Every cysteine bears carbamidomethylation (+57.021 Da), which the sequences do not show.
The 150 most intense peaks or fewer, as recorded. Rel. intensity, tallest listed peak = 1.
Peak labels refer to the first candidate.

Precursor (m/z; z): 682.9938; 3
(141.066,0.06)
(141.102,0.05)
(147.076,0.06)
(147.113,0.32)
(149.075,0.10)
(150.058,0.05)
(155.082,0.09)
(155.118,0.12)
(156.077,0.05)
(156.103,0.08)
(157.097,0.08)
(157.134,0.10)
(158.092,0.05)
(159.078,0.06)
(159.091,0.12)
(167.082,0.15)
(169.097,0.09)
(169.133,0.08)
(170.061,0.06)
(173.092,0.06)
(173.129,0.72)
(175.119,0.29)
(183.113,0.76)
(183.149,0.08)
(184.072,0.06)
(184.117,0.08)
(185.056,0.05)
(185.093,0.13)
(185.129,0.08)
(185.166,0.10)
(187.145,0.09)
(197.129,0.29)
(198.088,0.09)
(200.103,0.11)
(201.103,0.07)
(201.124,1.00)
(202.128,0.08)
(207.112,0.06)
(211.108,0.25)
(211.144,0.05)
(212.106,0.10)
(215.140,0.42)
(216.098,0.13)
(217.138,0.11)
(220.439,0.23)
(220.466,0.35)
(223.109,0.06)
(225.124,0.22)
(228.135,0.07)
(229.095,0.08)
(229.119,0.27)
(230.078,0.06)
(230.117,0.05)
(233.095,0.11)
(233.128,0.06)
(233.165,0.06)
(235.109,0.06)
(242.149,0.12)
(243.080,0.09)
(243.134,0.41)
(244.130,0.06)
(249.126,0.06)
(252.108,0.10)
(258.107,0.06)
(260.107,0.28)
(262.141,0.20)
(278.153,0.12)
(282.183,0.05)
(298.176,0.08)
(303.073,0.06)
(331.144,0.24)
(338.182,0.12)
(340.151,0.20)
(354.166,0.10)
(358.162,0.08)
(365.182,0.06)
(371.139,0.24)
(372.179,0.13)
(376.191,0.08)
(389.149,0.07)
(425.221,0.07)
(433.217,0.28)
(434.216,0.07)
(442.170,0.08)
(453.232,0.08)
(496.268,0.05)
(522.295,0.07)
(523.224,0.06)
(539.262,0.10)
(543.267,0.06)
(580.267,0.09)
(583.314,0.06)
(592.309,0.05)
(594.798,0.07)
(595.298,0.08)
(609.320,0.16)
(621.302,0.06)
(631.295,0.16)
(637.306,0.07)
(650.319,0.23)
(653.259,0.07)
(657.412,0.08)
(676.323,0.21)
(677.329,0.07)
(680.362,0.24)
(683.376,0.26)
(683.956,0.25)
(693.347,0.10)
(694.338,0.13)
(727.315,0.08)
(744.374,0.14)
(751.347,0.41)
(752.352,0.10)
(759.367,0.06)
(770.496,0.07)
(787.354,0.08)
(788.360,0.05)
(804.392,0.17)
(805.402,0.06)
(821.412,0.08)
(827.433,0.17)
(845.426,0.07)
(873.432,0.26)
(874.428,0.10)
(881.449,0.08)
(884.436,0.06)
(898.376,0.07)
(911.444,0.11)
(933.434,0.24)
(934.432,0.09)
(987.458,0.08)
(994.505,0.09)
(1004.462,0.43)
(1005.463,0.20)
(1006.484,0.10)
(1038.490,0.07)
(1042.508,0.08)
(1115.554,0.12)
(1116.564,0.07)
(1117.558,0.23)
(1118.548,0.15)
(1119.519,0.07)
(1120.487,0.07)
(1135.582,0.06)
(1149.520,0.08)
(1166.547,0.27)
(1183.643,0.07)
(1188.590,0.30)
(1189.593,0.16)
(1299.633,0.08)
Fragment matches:
m/z 201.124: a2
m/z 1004.462: y8
m/z 147.113: y1
m/z 1188.590: y10
m/z 229.119: b2
m/z 211.108: b2-H2O
m/z 331.144: internal-MQA
m/z 933.434: y7
m/z 371.139: internal-EMQ-H2O
m/z 1117.558: y9
m/z 650.319: y11-NH3^2+
m/z 676.323: y5
m/z 340.151: b3-H2O
m/z 1005.463: y8 13C
m/z 804.392: y6
m/z 1189.593: y10 13C
m/z 372.179: internal-ELE
m/z 278.153: y2
m/z 354.166: internal-ELE-H2O
m/z 539.262: y4
m/z 934.432: y7 13C
m/z 595.298: y10^2+ 13C
m/z 358.162: b3
m/z 453.232: b4-H2O
m/z 787.354: y6-NH3
m/z 1299.633: y11-NH3
m/z 202.128: a2 13C
m/z 677.329: y5 13C
m/z 594.798: y10^2+
m/z 425.221: y3
m/z 389.149: internal-EMQ
m/z 788.360: y6-NH3 13C
Assignment: EVELEMQALAEQHNFMK, 99%
Modifications: none
Chemical formula: C88H139N23O29S2
Calculated monoisotopic mass: 2045.9550 Da
Mass error: +2.2 ppm
Bond coverage: 12 of 16
Observed mass: 2045.960 Da
Order not shown by the fragments: E1-V2, L4-Q7

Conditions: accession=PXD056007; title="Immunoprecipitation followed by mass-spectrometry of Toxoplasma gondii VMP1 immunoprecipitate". Taxon: Toxoplasma gondii RH. Sample conditions: strain: RH TIR1; material: tachyzoites grown in human foreskin fibroblasts; genotype: VMP1 auxin-inducible degron, HA-tagged; treatment: no auxin (IAA); time: 48 h post-infection; extract: anti-HA immunoprecipitate. Protease: trypsin. Instrument used: Q Exactive HF. Fragmentation used: HCD.